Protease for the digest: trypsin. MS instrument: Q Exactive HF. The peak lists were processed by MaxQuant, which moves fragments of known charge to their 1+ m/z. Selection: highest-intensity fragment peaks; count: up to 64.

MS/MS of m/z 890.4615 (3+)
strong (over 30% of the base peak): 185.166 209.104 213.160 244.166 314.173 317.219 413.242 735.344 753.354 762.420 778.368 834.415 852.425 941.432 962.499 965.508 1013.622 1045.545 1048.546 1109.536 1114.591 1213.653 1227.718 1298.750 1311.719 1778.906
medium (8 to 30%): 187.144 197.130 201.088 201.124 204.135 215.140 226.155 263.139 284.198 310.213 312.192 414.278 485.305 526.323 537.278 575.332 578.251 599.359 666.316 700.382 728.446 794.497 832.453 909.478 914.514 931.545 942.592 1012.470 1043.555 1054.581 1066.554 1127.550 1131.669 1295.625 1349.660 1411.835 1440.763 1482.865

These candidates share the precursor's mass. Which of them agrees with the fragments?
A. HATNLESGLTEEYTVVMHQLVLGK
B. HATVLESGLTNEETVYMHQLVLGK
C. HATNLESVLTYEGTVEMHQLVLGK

(C)
Matched b and y ions by option: 8 for A, 5 for B and 15 for C.

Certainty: 0.99
Ion assignments:
- 204.14: y2
- 317.22: y3
- 794.50: y7
- 1054.58: y9
- 1311.72: y12
- 1440.76: y13
- 909.48: y16(2+)
- 209.10: b2
- 537.28: b5
- 666.32: b6
- 753.35: b7
- 852.43: b8
- 965.51: b9
- 1066.55: b10
- 1127.55: b20(2+)
- 1114.59: y20-H2O(2+)
- 735.34: b7-H2O
- 834.42: b8-H2O
- 1048.55: b10-H2O